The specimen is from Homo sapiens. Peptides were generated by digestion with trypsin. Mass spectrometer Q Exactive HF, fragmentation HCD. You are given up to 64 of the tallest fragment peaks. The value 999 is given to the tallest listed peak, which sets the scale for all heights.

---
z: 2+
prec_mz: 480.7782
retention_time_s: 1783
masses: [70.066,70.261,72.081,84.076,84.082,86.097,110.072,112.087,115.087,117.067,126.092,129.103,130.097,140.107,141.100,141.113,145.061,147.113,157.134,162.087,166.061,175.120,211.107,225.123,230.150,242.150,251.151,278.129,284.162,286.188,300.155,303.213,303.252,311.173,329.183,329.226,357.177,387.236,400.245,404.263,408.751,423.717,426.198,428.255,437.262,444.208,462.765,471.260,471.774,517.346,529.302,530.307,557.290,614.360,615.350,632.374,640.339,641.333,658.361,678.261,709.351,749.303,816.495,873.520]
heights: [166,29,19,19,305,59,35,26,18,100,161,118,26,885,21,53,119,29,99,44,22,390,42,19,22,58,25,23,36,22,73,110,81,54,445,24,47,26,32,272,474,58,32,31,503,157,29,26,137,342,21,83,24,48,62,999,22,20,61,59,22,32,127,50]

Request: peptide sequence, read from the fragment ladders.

The neutral mass is 959.542 Da for the 2+ precursor at m/z 480.7782.

The y ladder begins at 19.018 (water plus a proton) and is read from the C-terminus:
y1 175.120: +156.102 = R
y2 303.213: +128.093 = K
y3 404.263: +101.050 = T
y4 517.346: +113.083 = L/I
y5 632.374: +115.028 = D
y 816.495: +184.121 = a gap that may be A + L/I (this step gives no order)
y 873.520: +57.025 = G
Subtract the last y ion from the whole peptide (MH+): 87.03 = S

Start at 1.007 (a proton) and follow the b series from the N-terminus:
b2 145.061: +144.054 = a gap that may be G + S (this step gives no order)
b 329.183: +184.122 = a gap that may be A + L/I (this step gives no order)
b 444.208: +115.025 = D
b 557.290: +113.082 = L/I
What is left from the last b ion to MH+ less water: 385.25 = a gap (residues unknown)

So far the sequence reads SG(184.122 Da)DLTKR, with masses in place of the unread parts. L = Leu or Ile.

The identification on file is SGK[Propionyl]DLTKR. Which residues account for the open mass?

184.122: K[Propionyl], 184.121 by calculation
The peptide's calculated mass is 959.540 Da.

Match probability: 90%
Labelled peaks: 632.37 = y5; 437.26 = y7++; 408.75 = y6++; 329.18 = b3; 175.12 = y1; 517.35 = y4; 84.08 = imm(K-NH3); 404.26 = y3; 444.21 = b4; 471.77 = precursor-H2O++; 816.50 = y6; 145.06 = b2; 303.21 = y2; 117.07 = a2; 300.16 = internal K[Propionyl]D; 615.35 = y5-NH3; 86.10 = imm(L/I); 242.15 = internal GK[Propionyl]; 311.17 = b3-H2O; 873.52 = y7; 614.36 = y5-H2O; 357.18 = internal GK[Propionyl]D; 426.20 = b4-H2O; 428.26 = y7-H2O++; 112.09 = imm(R-NH3); 387.24 = y3-NH3; 557.29 = b5; 286.19 = y2-NH3; 230.15 = internal TK; 529.30 = a5